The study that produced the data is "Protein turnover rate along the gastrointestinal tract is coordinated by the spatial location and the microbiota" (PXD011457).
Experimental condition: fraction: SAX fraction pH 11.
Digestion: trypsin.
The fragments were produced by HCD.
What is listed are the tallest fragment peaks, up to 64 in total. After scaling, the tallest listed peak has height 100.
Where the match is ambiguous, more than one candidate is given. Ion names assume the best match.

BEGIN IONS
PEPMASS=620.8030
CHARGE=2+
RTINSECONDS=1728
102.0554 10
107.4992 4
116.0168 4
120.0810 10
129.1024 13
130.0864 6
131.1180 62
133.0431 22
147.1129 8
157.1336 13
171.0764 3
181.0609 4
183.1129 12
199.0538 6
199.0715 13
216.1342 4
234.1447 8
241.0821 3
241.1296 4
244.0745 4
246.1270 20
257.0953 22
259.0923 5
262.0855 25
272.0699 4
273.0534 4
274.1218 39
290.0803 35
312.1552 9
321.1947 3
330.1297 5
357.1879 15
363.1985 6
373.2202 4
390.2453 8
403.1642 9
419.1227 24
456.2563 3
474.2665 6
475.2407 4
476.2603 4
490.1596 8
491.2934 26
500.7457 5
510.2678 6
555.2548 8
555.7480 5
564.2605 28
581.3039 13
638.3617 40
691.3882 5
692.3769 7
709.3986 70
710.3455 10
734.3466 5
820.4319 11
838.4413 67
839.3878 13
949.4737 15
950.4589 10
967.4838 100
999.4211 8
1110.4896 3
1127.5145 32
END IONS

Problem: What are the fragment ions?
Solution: 147.1129 y(1)+, 234.1447 y(2)+, 390.2453 y(3)+, 491.2934 y(4)+, 638.3617 y(5)+, 709.3986 y(6)+, 838.4413 y(7)+, 967.4838 y(8)+, 1127.5145 y(9)+, 564.2605 y(9)++, 274.1218 b(2)+, 403.1642 b(3)+, 129.1024 y(1)-H2O+, 130.0864 y(1)-NH3+, 216.1342 y(2)-H2O+, 373.2202 y(3)-NH3+, 474.2665 y(4)-NH3+, 691.3882 y(6)-H2O+, 692.3769 y(6)-NH3+, 820.4319 y(7)-H2O+, 949.4737 y(8)-H2O+, 950.4589 y(8)-NH3+, 475.2407 y(8)-H2O++, 1110.4896 y(9)-NH3+, 555.2548 y(9)-H2O++, 555.7480 y(9)-NH3++, 246.1270 a(2)+, 241.0821 int(EE-H2O), 259.0923 int(EE), 262.0855 int(C[+57.0215]E-CO), 272.0699 int(C[+57.0215]E-H2O), 290.0803 int(C[+57.0215]E), 330.1297 int(EEA), 419.1227 int(C[+57.0215]EE), 476.2603 int(AFTR), 490.1596 int(C[+57.0215]EEA), 102.0554 imm E, 120.0810 imm F, 133.0431 imm C(cam)

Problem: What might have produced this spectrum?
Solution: IC[+57.0215]EEAFTRSK
Confidence: very strong

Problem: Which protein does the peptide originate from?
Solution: 2-oxoglutarate dehydrogenase complex component E1 (Ogdh, Q60597), residues 565 to 574.

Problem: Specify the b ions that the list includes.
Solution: b2 and b3.

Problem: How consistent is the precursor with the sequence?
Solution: m/z (calc) = 620.8032; error = -0.3 ppm.